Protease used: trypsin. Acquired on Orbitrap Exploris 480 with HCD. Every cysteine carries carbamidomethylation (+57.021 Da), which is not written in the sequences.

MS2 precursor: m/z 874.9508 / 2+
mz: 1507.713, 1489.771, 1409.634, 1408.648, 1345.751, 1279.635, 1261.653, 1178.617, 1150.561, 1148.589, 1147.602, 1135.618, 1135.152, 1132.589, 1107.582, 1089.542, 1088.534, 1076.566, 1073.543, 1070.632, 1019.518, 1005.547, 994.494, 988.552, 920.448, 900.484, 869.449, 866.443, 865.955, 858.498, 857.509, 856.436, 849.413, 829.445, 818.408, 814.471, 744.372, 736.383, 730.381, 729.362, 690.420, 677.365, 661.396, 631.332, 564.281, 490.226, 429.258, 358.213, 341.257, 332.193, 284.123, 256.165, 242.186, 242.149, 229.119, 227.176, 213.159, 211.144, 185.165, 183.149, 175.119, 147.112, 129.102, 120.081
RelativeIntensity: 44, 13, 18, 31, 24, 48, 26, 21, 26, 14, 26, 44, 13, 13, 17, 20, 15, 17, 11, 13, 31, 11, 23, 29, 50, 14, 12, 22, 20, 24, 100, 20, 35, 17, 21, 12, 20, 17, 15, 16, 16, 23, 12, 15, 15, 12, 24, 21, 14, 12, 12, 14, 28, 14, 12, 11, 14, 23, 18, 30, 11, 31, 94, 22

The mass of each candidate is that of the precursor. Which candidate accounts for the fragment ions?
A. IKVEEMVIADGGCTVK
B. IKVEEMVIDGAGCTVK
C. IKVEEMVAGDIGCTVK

The answer is C, IKVEEMVAGDIGCTVK.

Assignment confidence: very strong
Peak annotations: 147.112: y1, 564.281: y5, 677.365: y6, 849.413: y8, 920.448: y9, 1019.518: y10, 1150.561: y11, 1408.648: y13, 1507.713: y14, 818.408: y15 2+, 242.186: b2, 341.257: b3, 730.381: b6, 829.445: b7, 900.484: b8, 129.102: y1-H2O, 866.443: p-NH3 2+
Looks chimeric with: AGLITTDHGQIATPIFMPVGTVGTVK, charge 3, m/z 875.48; its peaks: 242.149: b3, 857.509: y9, 988.552: y10, 994.494: b10, 1107.582: b11, 1135.618: y11, 1178.617: b12, 1345.751: y13